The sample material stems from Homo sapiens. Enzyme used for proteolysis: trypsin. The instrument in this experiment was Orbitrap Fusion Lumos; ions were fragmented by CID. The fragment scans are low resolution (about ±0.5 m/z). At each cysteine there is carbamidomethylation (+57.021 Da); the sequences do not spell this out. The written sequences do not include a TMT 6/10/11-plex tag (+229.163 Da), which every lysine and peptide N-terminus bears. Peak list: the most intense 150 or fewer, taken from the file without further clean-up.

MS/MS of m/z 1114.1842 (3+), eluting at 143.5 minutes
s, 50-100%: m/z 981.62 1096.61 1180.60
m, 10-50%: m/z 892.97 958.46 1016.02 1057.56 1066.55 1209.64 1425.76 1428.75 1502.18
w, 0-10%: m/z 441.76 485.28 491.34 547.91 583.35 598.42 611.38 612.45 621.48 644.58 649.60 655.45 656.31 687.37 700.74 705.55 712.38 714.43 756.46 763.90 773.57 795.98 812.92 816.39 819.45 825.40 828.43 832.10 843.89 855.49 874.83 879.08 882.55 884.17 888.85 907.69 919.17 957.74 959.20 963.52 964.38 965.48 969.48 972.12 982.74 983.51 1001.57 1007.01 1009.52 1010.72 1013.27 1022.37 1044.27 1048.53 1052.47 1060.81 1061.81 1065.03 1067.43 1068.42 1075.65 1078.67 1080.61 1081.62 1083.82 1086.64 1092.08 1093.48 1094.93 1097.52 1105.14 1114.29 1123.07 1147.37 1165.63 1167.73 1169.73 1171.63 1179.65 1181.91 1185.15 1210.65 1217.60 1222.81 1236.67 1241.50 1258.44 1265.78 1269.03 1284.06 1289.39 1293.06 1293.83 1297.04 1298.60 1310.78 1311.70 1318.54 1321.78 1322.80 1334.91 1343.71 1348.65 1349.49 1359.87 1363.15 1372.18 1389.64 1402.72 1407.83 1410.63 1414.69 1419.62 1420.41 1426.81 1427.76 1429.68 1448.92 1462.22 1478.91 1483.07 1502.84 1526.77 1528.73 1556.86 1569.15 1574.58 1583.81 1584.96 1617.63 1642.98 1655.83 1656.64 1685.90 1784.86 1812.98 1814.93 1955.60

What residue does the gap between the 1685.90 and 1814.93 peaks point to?
Between the peaks lies a gap of 129.03, matching glutamate (E), for which the residue mass is 129.04.

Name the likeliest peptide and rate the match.
HSEELGTEEGEVEEMDTLDPQTGLFYR
Probability: 99%
Other possibilities: none found

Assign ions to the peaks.
485.28 y3, 655.45 y5, 756.46 y6, 981.62 y8, 1096.61 y9, 1209.64 y10, 1310.78 y11, 1425.76 y12, 1556.86 y13, 1685.90 y14, 1814.93 y15, 957.74 y16++, 712.38 b4, 825.40 b5, 882.55 b6, 1241.50 b9, 1427.76 b11, 714.43 b11++, 1526.77 b12, 763.90 b12++, 1655.83 b13, 828.43 b13++, 892.97 b14++, 958.46 b15++, 1016.02 b16++, 1066.55 b17++, 1123.07 b18++, 1180.60 b19++, 1293.06 b21++, 1343.71 b22++, 1428.75 b24++, 1502.18 b25++, 1583.81 b26++, 1078.67 y9-H2O, 884.17 b14-H2O++, 1007.01 b16-H2O++, 1057.56 b17-H2O++, 1171.63 b19-H2O++, 1419.62 b24-H2O++, 656.31 y5 isotope, 982.74 y8 isotope, 1097.52 y9 isotope, 1210.65 y10 isotope, 1311.70 y11 isotope, 1426.81 y12 isotope, 1656.64 b13 isotope

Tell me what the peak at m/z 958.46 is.
The peak at m/z 958.46 belongs to b15++, i.e. the first 15 residues (HSEELGTEEGEVEEM), charge 2+.

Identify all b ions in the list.
b4, b5, b6, b9, b11, b12, b13, b14, b15, b16, b17, b18, b19, b21, b22, b24, b25 and b26.